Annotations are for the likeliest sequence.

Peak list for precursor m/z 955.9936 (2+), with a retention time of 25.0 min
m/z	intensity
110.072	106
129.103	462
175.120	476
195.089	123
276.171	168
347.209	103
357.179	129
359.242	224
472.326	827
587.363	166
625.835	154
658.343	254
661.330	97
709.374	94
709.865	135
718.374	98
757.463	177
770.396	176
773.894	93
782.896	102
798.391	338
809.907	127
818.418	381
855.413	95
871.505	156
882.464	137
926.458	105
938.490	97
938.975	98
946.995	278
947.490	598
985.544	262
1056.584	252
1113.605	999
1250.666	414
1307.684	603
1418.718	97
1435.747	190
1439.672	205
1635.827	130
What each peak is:
175.120,y1 +R
359.242,y3 +AI
472.326,y4 +I
757.463,y7 +GID
871.505,y8 +N
985.544,y9 +N
1056.584,y10 +A
1113.605,y11 +G
1250.666,y12 +H
625.835,y12 2+
1307.684,y13 +G
1435.747,y14 +Q
718.374,y14 2+
782.896,y15 2+ +E
1635.827,y16 +A
818.418,y16 2+
882.464,y17 2+ +K
276.171,b2 +FK
347.209,b3 +A
661.330,b6 +EQG
798.391,b7 +H
855.413,b8 +G
926.458,b9 +A
1439.672,b14
1418.718,y14-NH3
709.374,y14-H2O 2+
709.865,y14-NH3 2+
773.894,y15-H2O 2+
809.907,y16-NH3 2+
770.396,a7
946.995,precursor-H2O 2+
947.490,precursor-NH3 2+
195.089,int(GH)
110.072,H immonium
Match: FKAEQGHGANNGIDIAIR
Certainty: 0.99
Elemental formula: C82H131N27O26; Calculated mass: 1909.9759 Da; Explained intensity: 88%; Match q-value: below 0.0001; Measured neutral mass: 1909.973 Da; Residues the ladder does not order: G12-D14, A16-I17

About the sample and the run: Protein cleavage by trypsin. Precursor fragmentation: HCD.